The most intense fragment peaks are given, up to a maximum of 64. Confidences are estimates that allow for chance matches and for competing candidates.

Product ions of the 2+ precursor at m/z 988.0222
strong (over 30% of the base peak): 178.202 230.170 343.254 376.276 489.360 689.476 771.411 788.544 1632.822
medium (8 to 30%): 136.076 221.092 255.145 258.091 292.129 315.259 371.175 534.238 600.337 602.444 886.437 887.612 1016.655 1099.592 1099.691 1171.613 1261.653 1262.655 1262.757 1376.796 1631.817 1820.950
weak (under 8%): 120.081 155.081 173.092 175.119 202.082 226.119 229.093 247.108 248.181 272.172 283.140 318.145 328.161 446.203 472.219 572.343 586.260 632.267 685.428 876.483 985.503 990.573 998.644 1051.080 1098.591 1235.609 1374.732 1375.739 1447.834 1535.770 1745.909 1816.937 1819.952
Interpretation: YGAATANYM(ox)EVVSLLK(tmt) [very high]
Modifications: oxidation on M9 and a TMT 6/10/11-plex tag on K16
Theoretical neutral mass: 1974.0335 Da
Precursor mass error: -1.9 ppm
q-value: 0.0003
Species: Mus musculus
Identified fragments:
m/z 230.17: whole tag
m/z 376.28: y1
m/z 689.48: y4
m/z 788.54: y5
m/z 489.36: y2
m/z 1099.69: y8-64
m/z 1016.66: y7
m/z 887.61: y6
m/z 602.44: y3
m/z 1262.76: y9-64
m/z 136.08: immonium Y
m/z 221.09: b2
m/z 292.13: b3
m/z 1376.80: y10-64
m/z 1535.77: b15-64
m/z 1447.83: y11-64
m/z 998.64: y7-18
m/z 446.20: b5-18
m/z 632.27: b7-17

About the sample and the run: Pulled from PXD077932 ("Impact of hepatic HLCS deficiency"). The material is from Mus musculus. Experimental condition: run type: fraction series; material: liver; genotype: Hlcs floxed; time: 24 h fasted; tmt mix: eGFP-injected control and iCre-injected Hlcs liver knockout; fraction: 4. Proteolysis: trypsin. Note that the data were acquired on Orbitrap Fusion Lumos with HCD fragmentation.